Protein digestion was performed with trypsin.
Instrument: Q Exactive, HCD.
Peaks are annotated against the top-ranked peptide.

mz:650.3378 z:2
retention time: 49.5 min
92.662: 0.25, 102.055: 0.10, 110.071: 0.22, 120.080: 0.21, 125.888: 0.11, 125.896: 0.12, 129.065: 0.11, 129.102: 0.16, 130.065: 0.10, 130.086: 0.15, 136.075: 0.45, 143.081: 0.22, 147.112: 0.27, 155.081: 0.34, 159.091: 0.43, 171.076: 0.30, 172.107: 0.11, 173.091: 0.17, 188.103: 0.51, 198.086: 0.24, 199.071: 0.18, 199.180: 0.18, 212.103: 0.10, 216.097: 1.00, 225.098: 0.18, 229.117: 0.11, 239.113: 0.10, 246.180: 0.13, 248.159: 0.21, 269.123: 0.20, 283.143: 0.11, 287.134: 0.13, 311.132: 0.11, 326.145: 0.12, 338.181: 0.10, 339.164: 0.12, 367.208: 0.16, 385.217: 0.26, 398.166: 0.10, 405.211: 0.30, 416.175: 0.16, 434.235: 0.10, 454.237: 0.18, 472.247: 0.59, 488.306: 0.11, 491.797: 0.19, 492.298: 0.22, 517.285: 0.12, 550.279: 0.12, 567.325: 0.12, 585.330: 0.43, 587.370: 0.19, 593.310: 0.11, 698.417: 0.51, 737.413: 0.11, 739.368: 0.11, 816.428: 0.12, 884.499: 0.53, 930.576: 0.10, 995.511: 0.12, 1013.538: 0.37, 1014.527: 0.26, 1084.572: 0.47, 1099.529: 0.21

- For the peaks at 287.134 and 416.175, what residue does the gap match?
  Here the gap is 129.041, a match for glutamate (E) with its residue mass of 129.043.

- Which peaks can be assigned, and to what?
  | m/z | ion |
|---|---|
| 102.055 | imm(E) |
| 110.071 | imm(H) |
| 129.102 | y1-H2O |
| 130.086 | y1-NH3 |
| 147.112 | y1 |
| 155.081 | internal-TA-H2O |
| 159.091 | imm(W) |
| 173.091 | internal-TA |
| 188.103 | a2 |
| 198.086 | b2-H2O |
| 199.071 | b2-NH3 |
| 216.097 | b2 |
| 225.098 | internal-SH |
| 239.113 | internal-HT |
| 248.159 | y2 |
| 269.123 | b3-H2O |
| 287.134 | b3 |
| 326.145 | internal-SHT |
| 338.181 | internal-LSH |
| 367.208 | y3-H2O |
| 385.217 | y3 |
| 398.166 | b4-H2O |
| 416.175 | b4 |
| 434.235 | y7-NH3++ |
| 454.237 | y4-H2O |
| 472.247 | y4 |
| 567.325 | y5-H2O |
| 585.330 | y5 |
| 593.310 | y10++ |
| 698.417 | y6 |
| 884.499 | y7 |
| 1013.538 | y8 |
| 1084.572 | y9 |

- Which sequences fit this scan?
  1. NTAEWLLSHTK: 99%

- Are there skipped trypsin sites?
  Missed sites: 0.

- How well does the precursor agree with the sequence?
  The calculated m/z is 650.3382, so the error is -0.7 ppm.

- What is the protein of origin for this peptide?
  Purine nucleoside phosphorylase (PNP, P00491), residues 12 to 22.

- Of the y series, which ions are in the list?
  y1, y2, y3, y4, y5, y6, y7, y8, y9 and y10.